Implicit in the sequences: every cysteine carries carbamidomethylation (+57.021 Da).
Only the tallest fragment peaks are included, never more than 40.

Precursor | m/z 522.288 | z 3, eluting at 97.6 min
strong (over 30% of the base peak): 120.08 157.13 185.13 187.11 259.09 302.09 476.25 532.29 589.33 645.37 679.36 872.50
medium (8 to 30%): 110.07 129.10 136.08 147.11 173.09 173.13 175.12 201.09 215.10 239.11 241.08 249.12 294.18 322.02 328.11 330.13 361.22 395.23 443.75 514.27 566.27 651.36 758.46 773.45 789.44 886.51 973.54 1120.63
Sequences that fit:
  FRDFIPSILDVSR: 99%
Modifications: none
Calculated mass: 1563.8409 Da
Cleavages seen: 7 of 12
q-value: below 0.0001
Observed mass: 1563.842 Da
Identified fragments:
120.08	F immonium
175.12	y1
361.22	y3
395.23	y7^2
443.75	y8^2
476.25	y4
566.27	b4
589.33	y5
651.36	a5
679.36	b5
789.44	y7
Probable second peptide in the scan: LAEEFTNLLHTFK [z=3] - y1 147.11, b2 185.13, y2 294.18, y4 532.29, y5 645.37, y6 758.46, y7 872.50

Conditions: Sample organism: Arabidopsis thaliana. The sample: strain: Columbia-0; genotype: wild type. The sample was digested using trypsin. Instrument: Q Exactive HF, HCD.